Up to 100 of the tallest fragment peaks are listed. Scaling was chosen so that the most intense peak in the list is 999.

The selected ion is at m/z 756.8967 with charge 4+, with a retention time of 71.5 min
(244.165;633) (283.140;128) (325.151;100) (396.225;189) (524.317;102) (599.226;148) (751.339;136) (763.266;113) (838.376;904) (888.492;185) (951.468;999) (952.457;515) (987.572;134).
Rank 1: EAPDGEEALKNLLAKPANLVISDFNMPK [60%]; or something unlisted [40%]
Fragment matches: 244.165 = y(2), 283.140 = internal-PAN, 396.225 = internal-PANL, 599.226 = b(6), 751.339 = y(6), 838.376 = y(7), 951.468 = y(8)

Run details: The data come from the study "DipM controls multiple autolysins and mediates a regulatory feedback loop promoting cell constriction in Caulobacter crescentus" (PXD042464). Sample: Caulobacter vibrioides. The sample: strain: NA1000 derivative; material: cells; extract: anti-FLAG co-immunoprecipitation after formaldehyde crosslinking. Proteins were proteolysed with trypsin. Recorded with HCD fragmentation (instrument: Q Exactive Plus).